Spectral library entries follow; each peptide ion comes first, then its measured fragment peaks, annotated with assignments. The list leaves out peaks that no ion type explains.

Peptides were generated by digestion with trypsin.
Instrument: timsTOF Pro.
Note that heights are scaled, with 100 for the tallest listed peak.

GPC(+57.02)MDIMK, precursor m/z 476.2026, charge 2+
315.109	13	b3+
391.233	37	y3+
504.157	35	PC(+57.02)MD internal
506.256	62	y4+
543.169	9	b5-H2O+
561.174	23	b5+
637.298	23	y5+
674.258	8	b6+
780.306	7	y6-NH3+
797.328	100	y6+
Confidence: 98%

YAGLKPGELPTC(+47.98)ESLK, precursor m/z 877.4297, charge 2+
292.126	7	b3+
299.203	4	GLK internal
347.222	34	y3+
405.210	30	b4+
476.266	26	y4+
533.301	50	b5+
595.299	4	PGELPT internal
627.257	21	y5+
630.346	6	b6+
728.302	4	y6+
760.373	10	y14++
795.376	4	b15-H2O++
807.356	4	y7-H2O+
816.411	7	b8+
817.419	7	b8+ 13C
825.354	100	y7+
929.499	70	b9+
938.444	22	y8+
1221.555	24	y11+
1222.554	35	y11+ 13C
1349.642	9	y12+
1407.632	4	b13+
1607.757	4	b15+
Confidence: 90%

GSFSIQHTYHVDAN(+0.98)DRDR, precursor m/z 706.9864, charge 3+
274.117	15	b3-H2O+
281.137	22	y4++
290.142	13	y2+
301.126	13	YH internal
329.177	15	SIQ internal
361.144	32	b4-H2O+
374.170	78	y6++
379.162	16	b4+
428.231	18	y3-H2O+
474.223	20	b5-H2O+
481.208	11	y8++
561.262	31	y4+
579.756	12	b10++
602.283	17	b6-H2O+
609.943	60	y15+++
620.298	16	b6+
658.278	11	y5-H2O+
658.966	17	y16+++
676.304	13	y5+
681.801	34	y11++
682.299	44	y11++ 13C
700.981	98	precursor-H2O+++
741.324	23	y12-H2O++
741.821	26	y12-NH3++
747.325	33	y6+
750.326	100	y12++
805.346	19	y13-H2O++
805.841	31	y13-NH3++
814.356	88	y13++
858.395	12	b8+
859.398	13	b8+ 13C
862.368	35	y7+
870.896	27	y14++
905.906	19	y15-NH3++
914.410	43	y15++
914.909	61	y15++ 13C
972.916	20	b17++
Confidence: 98%

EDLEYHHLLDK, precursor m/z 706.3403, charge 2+
262.135	18	y2+
358.162	36	b3+
375.220	44	y3+
463.242	17	y7++
469.184	17	b4-H2O+
487.194	31	b4+
519.233	22	b8++
521.219	21	DLEY internal
575.772	15	b9++
584.306	49	y9++
625.361	25	y5+
641.815	22	y10++
697.328	99	precursor-H2O++
759.321	23	a6+
762.418	88	y6+
787.321	72	b6+
896.382	43	a7+
906.362	19	b7-H2O+
907.457	16	y7-H2O+
924.370	32	b7+
925.478	100	y7+
1037.455	15	b8+
1038.468	19	b8+ 13C
1054.527	34	y8+
1247.567	16	b10-H2O+
Confidence: 99%

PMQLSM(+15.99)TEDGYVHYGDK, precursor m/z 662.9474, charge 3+
339.143	37	b3-H2O+
482.217	100	y4+
557.269	42	b5+
583.241	28	y10-NH3++
619.273	43	y5+
718.355	40	y6+
787.342	33	b7-H2O+
788.325	31	b7-NH3+
815.849	29	y14++
863.382	40	y7-H2O+
871.359	28	y15-NH3++
920.425	45	y8-H2O+
938.431	100	y8+
945.389	29	y16++
1053.448	45	y9+
1106.435	27	b10+
Confidence: 98%